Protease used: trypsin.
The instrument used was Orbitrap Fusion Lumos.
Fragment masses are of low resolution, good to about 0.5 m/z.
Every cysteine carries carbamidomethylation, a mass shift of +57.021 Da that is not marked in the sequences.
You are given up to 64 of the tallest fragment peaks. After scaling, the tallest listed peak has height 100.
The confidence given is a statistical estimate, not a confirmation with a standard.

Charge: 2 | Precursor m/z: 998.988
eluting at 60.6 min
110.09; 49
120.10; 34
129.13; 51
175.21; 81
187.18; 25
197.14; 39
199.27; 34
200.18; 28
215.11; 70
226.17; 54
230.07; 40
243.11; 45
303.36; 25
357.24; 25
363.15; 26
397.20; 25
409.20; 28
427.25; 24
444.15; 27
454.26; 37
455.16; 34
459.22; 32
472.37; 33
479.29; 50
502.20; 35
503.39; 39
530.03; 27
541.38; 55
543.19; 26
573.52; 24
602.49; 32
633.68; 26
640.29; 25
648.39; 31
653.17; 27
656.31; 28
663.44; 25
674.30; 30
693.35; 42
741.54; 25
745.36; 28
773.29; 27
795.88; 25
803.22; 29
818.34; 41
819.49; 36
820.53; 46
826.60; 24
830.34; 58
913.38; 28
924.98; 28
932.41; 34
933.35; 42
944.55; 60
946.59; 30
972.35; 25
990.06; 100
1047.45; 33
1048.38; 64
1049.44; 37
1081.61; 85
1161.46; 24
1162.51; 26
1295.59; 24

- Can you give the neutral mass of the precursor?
  Result 1995.961 Da; calc: (m/z − 1.00728) × 2.

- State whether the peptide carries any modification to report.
  No, there is none to report.

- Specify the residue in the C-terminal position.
  It is arginine (R).

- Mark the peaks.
  175.21	y1
409.20	y3
693.35	y6
830.34	y7
944.55	y8
1081.61	y9
541.38	y9++
1295.59	y11
648.39	y11++
741.54	y12++
820.53	y14++
243.11	b2
459.22	b4
803.22	b7
745.36	b13++
215.11	a2
674.30	a6
990.06	parent-H2O++
110.09	imm H
120.10	imm F

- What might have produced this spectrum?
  {"LEDTGWTIHNHANVFSR": "very high, 99%"}

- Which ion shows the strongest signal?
  You are looking at parent-H2O++ at m/z 990.06, which corresponds to the whole peptide after loss of water.

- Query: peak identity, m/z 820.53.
  The peak at m/z 820.53 is the ion y14++, which here means the last 14 residues (TGWTIHNHANVFSR), charge 2+.

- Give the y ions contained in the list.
  y1, y3, y6, y7, y8, y9, y11, y12 and y14.

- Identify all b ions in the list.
  b2, b4, b7 and b13.